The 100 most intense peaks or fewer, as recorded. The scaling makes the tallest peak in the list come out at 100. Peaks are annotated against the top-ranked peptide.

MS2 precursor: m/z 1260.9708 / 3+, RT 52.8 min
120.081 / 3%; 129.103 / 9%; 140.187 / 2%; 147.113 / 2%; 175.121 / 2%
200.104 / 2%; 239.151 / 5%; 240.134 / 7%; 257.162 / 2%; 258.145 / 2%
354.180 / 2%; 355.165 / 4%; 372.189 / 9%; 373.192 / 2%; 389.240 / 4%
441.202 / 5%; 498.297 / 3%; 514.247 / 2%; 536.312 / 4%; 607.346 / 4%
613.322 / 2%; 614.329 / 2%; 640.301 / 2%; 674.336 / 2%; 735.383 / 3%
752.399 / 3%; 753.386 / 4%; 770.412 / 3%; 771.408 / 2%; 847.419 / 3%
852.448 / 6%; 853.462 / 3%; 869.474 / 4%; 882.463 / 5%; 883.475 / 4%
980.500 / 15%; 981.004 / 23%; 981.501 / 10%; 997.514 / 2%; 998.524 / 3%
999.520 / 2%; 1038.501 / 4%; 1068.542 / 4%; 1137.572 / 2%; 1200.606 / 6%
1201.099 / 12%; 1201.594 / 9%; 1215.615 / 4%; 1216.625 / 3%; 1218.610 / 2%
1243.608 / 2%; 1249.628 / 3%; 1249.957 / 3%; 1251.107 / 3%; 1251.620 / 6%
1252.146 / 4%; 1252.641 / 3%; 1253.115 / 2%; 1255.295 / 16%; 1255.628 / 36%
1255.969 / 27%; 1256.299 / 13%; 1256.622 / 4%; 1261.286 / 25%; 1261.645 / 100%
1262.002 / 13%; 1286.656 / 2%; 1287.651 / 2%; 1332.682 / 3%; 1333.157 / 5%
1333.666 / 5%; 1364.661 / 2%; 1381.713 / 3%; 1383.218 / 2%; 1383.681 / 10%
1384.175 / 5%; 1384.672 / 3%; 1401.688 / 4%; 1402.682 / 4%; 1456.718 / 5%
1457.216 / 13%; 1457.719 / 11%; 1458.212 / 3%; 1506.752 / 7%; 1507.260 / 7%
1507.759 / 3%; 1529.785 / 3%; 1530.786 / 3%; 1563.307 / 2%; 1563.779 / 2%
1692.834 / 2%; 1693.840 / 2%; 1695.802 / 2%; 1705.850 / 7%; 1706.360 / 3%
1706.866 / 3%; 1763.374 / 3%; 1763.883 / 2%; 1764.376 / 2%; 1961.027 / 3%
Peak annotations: 147.113 -> y1 +K; 389.240 -> y3 +LE; 536.312 -> y4 +F; 607.346 -> y5 +A; 882.463 -> y7 +FQ; 997.514 -> y8 +D; 1068.542 -> y9 +A; 1215.615 -> y10 +F; 1286.656 -> y11 +A; 1401.688 -> y12 +D; 1529.785 -> y13 +K; 1692.834 -> y14 +Y; 980.500 -> y17(2+) +PAV; 1200.606 -> y21(2+); 1251.107 -> y22(2+) +T; 1456.718 -> y25(2+) +FTY; 257.162 -> b2 +QK; 372.189 -> b3 +D; 770.412 -> b7; 869.474 -> b8 +V; 1381.713 -> b12; 129.103 -> y1-18; 258.145 -> y2-18; 1383.681 -> y12-18; 239.151 -> b2-18; 240.134 -> b2-17; 120.081 -> b2-18(2+); 354.180 -> b3-18; 355.165 -> b3-17; 640.301 -> b6-17; 752.399 -> b7-18; 753.386 -> b7-17; 852.448 -> b8-17; 998.524 -> b9-18; 1364.661 -> b12-17; 1255.295 -> precursor-17(3+); 200.104 -> QA internal; 441.202 -> PVED internal; 498.297 -> PSTLV internal; 373.192 -> b3 13C; 981.004 -> y17(2+) 13C; 981.501 -> y17(2+) 13C2; 999.520 -> b9-18 13C; 1201.099 -> y21(2+) 13C; 1201.594 -> y21(2+) 13C2; 1216.625 -> y10 13C; 1255.628 -> precursor-17(3+) 13C; 1255.969 -> precursor-17(3+) 13C2; 1256.299 -> precursor-17(3+) 13C3; 1287.651 -> y11 13C; 1384.672 -> y12-18 13C; 1402.682 -> y12 13C; 1457.216 -> y25(2+) 13C; 1457.719 -> y25(2+) 13C2; 1458.212 -> y25(2+) 13C3; 1530.786 -> y13 13C; 1693.840 -> y14 13C
Shortlist: {"QKDPSTLVFTYTPVEDPAVYKDAFADFQAFLEK": 0.99}
Molecular formula: C177H258N38O54
Calculated mass: 3779.8611 Da
Matched intensity: 57%
Cleavages seen: 19 of 32
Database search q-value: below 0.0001
Precursor neutral mass: 3779.891 Da
Residues the ladder does not order: Q1-K2, P4-L7, F9-Y11, P13-D16, P17-V19, F27-Q28, L31-E32

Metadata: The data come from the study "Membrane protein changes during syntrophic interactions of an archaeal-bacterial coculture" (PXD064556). Organisms in this study: Nitratidesulfovibrio vulgaris str. Hildenborough and Methanococcus maripaludis S2. Sample details: material: whole cells; medium: CCMA medium, anaerobic, 37 °C; time: stationary phase. The peptides result from digestion with trypsin. Fragmentation was carried out by HCD, with Orbitrap Exploris 480 as the instrument.